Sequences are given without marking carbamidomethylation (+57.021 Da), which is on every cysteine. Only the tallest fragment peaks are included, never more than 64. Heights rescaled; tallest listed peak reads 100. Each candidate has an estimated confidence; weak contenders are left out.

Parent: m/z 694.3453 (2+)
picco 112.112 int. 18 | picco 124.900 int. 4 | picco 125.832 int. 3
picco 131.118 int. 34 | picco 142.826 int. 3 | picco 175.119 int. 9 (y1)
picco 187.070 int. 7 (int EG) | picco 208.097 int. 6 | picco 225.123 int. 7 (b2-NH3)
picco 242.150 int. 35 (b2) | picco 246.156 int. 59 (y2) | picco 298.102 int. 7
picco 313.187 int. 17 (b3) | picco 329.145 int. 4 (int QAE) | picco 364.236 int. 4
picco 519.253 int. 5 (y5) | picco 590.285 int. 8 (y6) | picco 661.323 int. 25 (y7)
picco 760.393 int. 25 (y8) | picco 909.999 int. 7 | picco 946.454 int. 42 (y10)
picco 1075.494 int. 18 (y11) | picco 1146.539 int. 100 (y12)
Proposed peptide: IQAEGEVAAASDAR [near certain]
Modifications: none
Calculated monoisotopic mass: 1386.6739 Da
Precursor mass error: +1.5 ppm
Matched intensity: 81%
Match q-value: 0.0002
Neutral mass: 1386.676 Da

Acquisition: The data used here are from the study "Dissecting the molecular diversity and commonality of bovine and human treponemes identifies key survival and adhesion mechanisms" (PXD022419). Recorded for this sample: organism: Treponema pedis; material: cell pellet. For digestion, trypsin was used. Acquisition was done on Q Exactive.